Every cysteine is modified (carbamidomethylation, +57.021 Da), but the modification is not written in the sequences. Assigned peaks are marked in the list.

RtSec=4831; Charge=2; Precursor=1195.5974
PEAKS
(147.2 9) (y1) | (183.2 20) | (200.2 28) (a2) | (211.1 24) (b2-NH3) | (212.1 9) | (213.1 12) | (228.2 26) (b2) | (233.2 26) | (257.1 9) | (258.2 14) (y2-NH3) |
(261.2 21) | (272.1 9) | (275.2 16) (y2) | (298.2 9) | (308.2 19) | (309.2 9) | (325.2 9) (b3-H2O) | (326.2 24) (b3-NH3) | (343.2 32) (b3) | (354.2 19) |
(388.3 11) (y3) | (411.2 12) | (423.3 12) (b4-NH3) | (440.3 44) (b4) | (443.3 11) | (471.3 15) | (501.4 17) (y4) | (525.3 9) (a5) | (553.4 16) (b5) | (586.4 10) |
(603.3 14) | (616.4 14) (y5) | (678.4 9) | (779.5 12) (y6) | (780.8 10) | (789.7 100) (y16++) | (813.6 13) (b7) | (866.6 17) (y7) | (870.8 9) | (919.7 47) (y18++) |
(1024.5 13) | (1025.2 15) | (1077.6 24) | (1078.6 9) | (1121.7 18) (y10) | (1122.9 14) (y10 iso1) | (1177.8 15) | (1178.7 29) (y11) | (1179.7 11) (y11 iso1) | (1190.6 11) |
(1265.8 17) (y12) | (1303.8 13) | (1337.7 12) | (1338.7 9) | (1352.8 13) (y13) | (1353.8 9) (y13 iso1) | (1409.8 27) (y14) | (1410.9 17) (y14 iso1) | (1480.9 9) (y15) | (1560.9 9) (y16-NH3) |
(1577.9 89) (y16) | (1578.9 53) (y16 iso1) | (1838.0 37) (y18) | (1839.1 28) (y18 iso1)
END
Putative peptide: NIDPLPYPAGSSGPSASYDLIQK
Estimated confidence: very high
Modified residues: none
Chemical formula: C107H164N26O36
Theoretical neutral mass: 2389.1802 Da
Precursor mass error: +0.0 ppm
Bond coverage: 18 of 22
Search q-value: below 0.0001
Species: Toxoplasma gondii
Precursor neutral mass: 2389.180 Da

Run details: Sample from Toxoplasma gondii. Proteins were proteolysed with trypsin. Data were collected on Orbitrap Eclipse. The fragment scans are low resolution (about ±0.5 m/z).